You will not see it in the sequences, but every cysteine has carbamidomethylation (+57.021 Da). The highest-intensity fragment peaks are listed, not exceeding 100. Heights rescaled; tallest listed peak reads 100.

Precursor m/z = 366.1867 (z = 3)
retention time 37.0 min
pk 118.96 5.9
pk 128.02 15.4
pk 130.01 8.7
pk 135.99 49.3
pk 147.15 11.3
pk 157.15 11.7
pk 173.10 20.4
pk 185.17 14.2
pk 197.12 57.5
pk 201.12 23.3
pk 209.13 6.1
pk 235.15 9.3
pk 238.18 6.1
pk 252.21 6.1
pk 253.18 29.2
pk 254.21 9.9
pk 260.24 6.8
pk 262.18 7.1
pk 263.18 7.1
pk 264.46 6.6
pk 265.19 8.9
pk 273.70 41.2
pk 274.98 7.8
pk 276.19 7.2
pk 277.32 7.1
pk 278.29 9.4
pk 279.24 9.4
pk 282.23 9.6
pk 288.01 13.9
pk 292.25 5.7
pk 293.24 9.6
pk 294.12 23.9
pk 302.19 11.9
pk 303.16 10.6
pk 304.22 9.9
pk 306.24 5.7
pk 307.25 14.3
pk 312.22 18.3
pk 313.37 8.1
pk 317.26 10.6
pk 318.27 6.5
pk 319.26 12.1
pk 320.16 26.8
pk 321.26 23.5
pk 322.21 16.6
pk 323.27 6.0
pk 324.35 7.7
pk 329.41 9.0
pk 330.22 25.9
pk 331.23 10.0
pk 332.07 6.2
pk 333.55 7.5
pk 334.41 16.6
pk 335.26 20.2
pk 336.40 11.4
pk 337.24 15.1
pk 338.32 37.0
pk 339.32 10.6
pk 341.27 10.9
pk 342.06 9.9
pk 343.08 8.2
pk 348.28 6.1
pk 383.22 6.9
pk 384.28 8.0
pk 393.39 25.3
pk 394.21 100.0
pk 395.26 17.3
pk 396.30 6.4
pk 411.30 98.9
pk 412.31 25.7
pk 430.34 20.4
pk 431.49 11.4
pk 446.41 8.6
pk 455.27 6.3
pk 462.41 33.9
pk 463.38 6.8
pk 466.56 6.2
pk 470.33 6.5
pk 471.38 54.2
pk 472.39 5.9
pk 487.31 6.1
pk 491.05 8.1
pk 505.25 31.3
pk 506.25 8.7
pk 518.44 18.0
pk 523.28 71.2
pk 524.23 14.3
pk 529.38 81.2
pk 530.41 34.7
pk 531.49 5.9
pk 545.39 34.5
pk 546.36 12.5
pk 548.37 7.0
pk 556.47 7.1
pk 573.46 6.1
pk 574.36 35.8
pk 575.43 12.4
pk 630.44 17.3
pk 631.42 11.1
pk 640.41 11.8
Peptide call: [Acetyl]-LRVYESCK (prob. 70%)
Measured neutral mass: 1095.538 Da
Peaks accounted for:
135.99,Imm-Y
147.15,y1
262.18,y4 2+
307.25,y2
312.22,b2
394.21,y3
395.26,y3 iso1
411.30,b3
412.31,b3 iso1
471.38,y7 2+
523.28,y4
524.23,y4 iso1
574.36,b4
575.43,b4 iso1

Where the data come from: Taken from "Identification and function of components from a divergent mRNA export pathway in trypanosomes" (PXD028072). Species: Trypanosoma cruzi Dm28c. The sample: strain: Dm28c; treatment: pull-down bait TcSub2. For digestion, trypsin was used. These spectra were measured on LTQ Orbitrap XL ETD. Fragment tolerance: 0.5 m/z.